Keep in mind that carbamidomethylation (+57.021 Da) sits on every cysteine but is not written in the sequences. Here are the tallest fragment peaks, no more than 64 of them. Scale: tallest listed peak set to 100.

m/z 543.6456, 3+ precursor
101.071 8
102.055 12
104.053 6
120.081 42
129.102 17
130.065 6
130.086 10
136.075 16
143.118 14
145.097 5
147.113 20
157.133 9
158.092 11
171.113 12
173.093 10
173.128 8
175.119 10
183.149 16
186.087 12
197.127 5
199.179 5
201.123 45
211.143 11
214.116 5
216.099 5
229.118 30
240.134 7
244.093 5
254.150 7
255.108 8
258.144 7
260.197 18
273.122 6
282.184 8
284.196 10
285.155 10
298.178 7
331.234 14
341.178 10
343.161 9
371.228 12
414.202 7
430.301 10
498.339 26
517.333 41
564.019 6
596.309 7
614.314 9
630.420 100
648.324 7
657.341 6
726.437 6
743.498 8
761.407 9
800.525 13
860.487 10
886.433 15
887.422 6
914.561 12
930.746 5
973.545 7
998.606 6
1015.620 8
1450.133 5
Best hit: VENASLTNGILSVALK
Chance of being right: 0.99
Formula: C71H125N19O24
Calculated mass: 1627.9145 Da
Precursor error: +0.3 ppm
Share of listed intensity explained: 64%
Backbone bonds with an ion: 13 of 15
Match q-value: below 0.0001
Neutral mass: 1627.915 Da
Stretches of unproven order: V1-E2, S5-L6
Ion assignments:
| m/z | ion |
|---|---|
| 102.055 | imm. E |
| 129.102 | y1-H2O |
| 130.086 | y1-NH3 |
| 143.118 | int(GI-CO) |
| 147.113 | y1 |
| 158.092 | int(NA-CO) |
| 171.113 | int(GI) |
| 186.087 | int(NA) |
| 201.123 | a2 |
| 216.099 | int(TN) |
| 229.118 | b2 |
| 240.134 | int(SVA-H2O) |
| 244.093 | int(EN) |
| 255.108 | int(NAS-H2O) |
| 258.144 | int(SVA) |
| 260.197 | y2 |
| 273.122 | int(NAS) |
| 284.196 | int(GIL) |
| 285.155 | int(NGI) |
| 331.234 | y3 |
| 343.161 | b3 |
| 371.228 | int(GILS) |
| 414.202 | b4 |
| 430.301 | y4 |
| 517.333 | y5 |
| 596.309 | b6-H2O |
| 614.314 | b6 |
| 630.420 | y6 |
| 743.498 | y7 |
| 800.525 | y8 |
| 886.433 | b9 |
| 914.561 | y9 |
| 1015.620 | y10 |

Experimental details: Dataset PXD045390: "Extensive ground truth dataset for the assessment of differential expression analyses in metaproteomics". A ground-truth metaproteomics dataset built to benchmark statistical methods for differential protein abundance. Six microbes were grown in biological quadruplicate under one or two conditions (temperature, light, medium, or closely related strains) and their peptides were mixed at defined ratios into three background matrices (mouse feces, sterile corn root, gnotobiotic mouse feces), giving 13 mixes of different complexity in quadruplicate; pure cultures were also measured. Peptides were generated by digestion with trypsin. Tandem mass spectra were obtained on Orbitrap Exploris 480 by means of HCD fragmentation.